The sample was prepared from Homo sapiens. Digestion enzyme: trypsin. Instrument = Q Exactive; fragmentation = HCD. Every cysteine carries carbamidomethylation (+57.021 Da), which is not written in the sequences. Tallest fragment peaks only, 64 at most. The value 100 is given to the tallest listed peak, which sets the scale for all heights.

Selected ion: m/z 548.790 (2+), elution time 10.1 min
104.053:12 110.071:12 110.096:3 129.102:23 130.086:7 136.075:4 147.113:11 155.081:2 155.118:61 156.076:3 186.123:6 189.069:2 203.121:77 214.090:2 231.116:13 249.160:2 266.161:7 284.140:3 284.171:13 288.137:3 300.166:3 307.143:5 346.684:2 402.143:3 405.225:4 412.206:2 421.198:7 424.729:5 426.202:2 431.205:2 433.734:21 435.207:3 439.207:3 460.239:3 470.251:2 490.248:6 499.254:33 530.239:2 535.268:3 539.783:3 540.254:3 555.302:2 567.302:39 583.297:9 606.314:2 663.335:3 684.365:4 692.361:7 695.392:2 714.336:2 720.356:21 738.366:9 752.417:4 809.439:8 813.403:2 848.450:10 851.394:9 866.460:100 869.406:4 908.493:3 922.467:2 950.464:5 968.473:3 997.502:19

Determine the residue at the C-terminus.
It is lysine (K).

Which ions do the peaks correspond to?
866.460 -> y8, 203.121 -> a2, 567.302 -> y4, 499.254 -> y9(2+), 129.102 -> y1-H2O, 433.734 -> y8(2+), 997.502 -> y9, 231.116 -> b2, 284.171 -> y2, 104.053 -> immonium M, 110.071 -> immonium H, 147.113 -> y1, 809.439 -> y7, 130.086 -> y1-NH3, 421.198 -> int. PWH, 266.161 -> y2-H2O, 186.123 -> int. GK, 950.464 -> b9, 752.417 -> y6, 405.225 -> y7(2+), 300.166 -> int. GGGK, 284.140 -> int. PW, 539.783 -> p-H2O(2+), 288.137 -> b3, 470.251 -> y3, 189.069 -> int. MG, 695.392 -> y5, 813.403 -> b8, 922.467 -> a9

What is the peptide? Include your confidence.
VMGGGKPWHK (99%)